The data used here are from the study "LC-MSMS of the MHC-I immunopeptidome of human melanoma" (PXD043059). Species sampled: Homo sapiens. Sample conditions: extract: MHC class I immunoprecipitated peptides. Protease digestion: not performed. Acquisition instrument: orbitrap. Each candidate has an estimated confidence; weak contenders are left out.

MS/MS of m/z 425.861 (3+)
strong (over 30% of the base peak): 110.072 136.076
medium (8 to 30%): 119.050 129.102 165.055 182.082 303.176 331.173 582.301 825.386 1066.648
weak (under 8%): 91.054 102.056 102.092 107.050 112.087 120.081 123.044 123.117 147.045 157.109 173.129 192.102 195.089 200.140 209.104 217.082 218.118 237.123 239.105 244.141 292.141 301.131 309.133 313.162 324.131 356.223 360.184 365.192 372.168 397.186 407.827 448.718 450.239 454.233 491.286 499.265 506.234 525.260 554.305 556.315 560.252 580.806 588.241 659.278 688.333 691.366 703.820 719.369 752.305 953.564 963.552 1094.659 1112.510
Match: YTDAHYAKSGY
Match confidence: 99%
Other candidates: none found
Molecular formula: C58H78N14O19 | Intensity explained: 52% | Backbone bonds with an ion: 9 of 10 | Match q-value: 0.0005 | Protein match: Ubiquitin carboxyl-terminal hydrolase 2 (USP2, O75604) | Stretches of unproven order: K8-S9
Fragment ions: {"imm Y": 136.076, "imm H": 110.072, "y1": 182.082, "y7": 825.386, "y6": 688.333, "y5": 525.260, "y10": 1112.510, "int(TD)": 217.082, "a2": 237.123, "int(AH)": 209.104, "y4": 454.233, "y2": 239.105, "int(DAH)": 324.131, "y8^2": 448.718, "y9^2": 506.234, "int(AK)": 200.140, "int(HY)": 301.131, "int(YAKS)": 450.239, "int(AHY)": 372.168, "b5": 588.241, "a5": 560.252}